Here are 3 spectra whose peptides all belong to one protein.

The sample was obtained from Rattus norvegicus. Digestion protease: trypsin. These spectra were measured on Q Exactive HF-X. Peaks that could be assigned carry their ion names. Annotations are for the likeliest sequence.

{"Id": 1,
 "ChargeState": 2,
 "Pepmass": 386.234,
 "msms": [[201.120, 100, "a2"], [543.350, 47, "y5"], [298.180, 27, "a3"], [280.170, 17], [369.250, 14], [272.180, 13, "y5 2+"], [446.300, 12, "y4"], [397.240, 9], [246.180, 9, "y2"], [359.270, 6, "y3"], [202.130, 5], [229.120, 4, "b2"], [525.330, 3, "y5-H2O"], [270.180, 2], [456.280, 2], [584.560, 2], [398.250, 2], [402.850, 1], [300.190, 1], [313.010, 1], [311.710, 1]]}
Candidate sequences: {"DIPSLVK": "95%"}

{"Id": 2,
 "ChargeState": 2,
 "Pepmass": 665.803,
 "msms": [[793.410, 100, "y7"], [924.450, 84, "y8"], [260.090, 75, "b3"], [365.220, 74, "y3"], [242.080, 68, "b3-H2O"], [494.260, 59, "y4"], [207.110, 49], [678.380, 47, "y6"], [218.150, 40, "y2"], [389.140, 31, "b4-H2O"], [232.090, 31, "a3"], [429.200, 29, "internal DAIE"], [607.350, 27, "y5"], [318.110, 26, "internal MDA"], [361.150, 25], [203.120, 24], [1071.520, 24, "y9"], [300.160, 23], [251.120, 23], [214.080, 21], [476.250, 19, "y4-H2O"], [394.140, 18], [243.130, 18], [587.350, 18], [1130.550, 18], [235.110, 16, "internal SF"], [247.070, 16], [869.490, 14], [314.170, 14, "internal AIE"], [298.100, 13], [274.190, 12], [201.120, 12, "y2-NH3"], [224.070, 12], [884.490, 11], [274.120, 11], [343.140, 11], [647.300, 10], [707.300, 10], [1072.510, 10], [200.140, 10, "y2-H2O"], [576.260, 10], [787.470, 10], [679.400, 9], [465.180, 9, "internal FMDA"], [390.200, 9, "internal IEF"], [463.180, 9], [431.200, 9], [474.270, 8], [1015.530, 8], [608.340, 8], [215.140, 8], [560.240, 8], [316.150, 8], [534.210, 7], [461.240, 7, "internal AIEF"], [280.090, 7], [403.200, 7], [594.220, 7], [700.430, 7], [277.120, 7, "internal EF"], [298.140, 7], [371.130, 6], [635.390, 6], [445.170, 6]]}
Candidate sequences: {"DGSFMDAIEFAK": "99%"}

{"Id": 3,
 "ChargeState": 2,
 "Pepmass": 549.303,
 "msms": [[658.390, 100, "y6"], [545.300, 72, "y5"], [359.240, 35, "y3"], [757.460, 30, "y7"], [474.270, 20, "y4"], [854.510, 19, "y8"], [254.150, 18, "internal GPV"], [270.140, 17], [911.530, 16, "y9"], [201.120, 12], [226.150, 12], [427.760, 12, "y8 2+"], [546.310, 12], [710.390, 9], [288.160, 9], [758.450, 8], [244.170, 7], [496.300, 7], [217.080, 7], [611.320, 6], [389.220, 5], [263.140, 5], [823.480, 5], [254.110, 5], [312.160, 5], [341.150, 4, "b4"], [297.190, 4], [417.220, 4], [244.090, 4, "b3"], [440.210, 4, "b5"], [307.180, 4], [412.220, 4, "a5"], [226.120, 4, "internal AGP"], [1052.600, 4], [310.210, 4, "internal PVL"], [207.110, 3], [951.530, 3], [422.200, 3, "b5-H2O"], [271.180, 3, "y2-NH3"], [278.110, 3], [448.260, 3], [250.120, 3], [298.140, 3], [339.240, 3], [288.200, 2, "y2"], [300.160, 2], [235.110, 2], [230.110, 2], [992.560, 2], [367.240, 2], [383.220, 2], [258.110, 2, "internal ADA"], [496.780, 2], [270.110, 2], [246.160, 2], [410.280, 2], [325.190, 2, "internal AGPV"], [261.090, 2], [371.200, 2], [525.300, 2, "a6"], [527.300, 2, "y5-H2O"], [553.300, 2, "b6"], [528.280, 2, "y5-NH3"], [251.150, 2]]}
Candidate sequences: {"DAGPVLADALR": "99%"}

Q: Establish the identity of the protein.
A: Hydroxyacid-oxoacid transhydrogenase, mitochondrial (Adhfe1, Q4QQW3).

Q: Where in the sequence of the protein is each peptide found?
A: DGSFMDAIEFAK (116-127), DAGPVLADALR (398-408), DIPSLVK (429-435).

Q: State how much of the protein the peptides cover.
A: Coverage 6% (30/467 residues).